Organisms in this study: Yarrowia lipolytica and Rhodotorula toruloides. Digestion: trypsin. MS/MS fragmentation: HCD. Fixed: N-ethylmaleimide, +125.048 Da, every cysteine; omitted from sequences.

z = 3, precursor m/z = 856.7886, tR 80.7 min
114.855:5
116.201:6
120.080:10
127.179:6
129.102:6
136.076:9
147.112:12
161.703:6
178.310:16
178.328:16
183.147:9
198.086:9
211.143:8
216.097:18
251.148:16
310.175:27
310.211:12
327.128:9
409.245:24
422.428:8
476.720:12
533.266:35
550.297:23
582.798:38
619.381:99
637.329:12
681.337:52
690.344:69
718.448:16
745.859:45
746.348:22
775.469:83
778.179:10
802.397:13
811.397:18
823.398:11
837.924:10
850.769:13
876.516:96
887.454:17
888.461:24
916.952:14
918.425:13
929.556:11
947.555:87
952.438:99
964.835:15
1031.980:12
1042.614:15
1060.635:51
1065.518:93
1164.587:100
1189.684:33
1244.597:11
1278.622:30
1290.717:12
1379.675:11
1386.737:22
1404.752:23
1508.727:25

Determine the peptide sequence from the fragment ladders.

Converting the precursor at m/z 856.7886 (3+) to neutral mass gives 2567.344 Da.

For the y series, read from the C-terminus and start from water plus a proton (19.018):
y1 147.112: +128.094 = K
y2 310.175: +163.063 = Y
y3 409.245: +99.070 = V
y5 619.381: +210.136 = a gap that could be L/I + P
y6 718.448: +99.067 = V
y7 775.469: +57.021 = G
y8 876.516: +101.047 = T
y9 947.555: +71.039 = A
y10 1060.635: +113.080 = L/I
y11 1189.684: +129.049 = E
y12 1290.717: +101.033 = T
y13 1404.752: +114.035 = N
Spacing between the final y ion and MH+: 1163.60 = unidentified residues

b series, read from the N-terminus, starting from a proton (1.007):
b2 251.148: +250.141 = a gap that could be H + L/I
b ion 550.297: +299.149 = a gap that could be L/I + W
b ion 637.329: +87.032 = S
b ion 823.398: +186.069 = a gap that could be W, or A + D, or E + G
b ion 952.438: +129.040 = E
b ion 1065.518: +113.080 = L/I
b ion 1164.587: +99.069 = V
b ion 1278.622: +114.035 = N
b ion 1379.675: +101.053 = T
b ion 1508.727: +129.052 = E

Combined: [250.141][299.149]S[186.069]ELVNTELATGV[210.136]VYK. These steps give only the mass of each gap. Leu and Ile weigh the same, so both are written L.

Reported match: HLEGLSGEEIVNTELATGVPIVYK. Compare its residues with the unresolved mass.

250.141 = HL (calculated 250.143)
299.149 = EGL (calculated 299.148)
186.069 = GE (calculated 186.064)
210.136 = PI (calculated 210.137)
Its calculated mass is 2567.348 Da, and the precursor gives 2567.344.

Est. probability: 0.99
Ion assignments: y1-H2O at 129.102 | imm Y at 136.076 | y1 at 147.112 | int PI-CO at 183.147 | int NT-H2O at 198.086 | int PI at 211.143 | int NT at 216.097 | b2 at 251.148 | y2 at 310.175 | int VPI at 310.211 | y3 at 409.245 | b9²⁺ at 476.720 | b10²⁺ at 533.266 | b5 at 550.297 | b11²⁺ at 582.798 | y5 at 619.381 | b6 at 637.329 | b13-H2O²⁺ at 681.337 | b13²⁺ at 690.344 | y6 at 718.448 | b14-H2O²⁺ at 745.859 | b14-NH3²⁺ at 746.348 | y7 at 775.469 | b15-H2O²⁺ at 802.397 | b15²⁺ at 811.397 | b8 at 823.398 | b16-H2O²⁺ at 837.924 | y8 at 876.516 | b18-H2O²⁺ at 916.952 | y9-H2O at 929.556 | y9 at 947.555 | b9 at 952.438 | y10-H2O at 1042.614 | y10 at 1060.635 | b10 at 1065.518 | b11 at 1164.587 | y11 at 1189.684 | b12 at 1278.622 | y12 at 1290.717 | b13 at 1379.675 | y13 at 1404.752 | b14 at 1508.727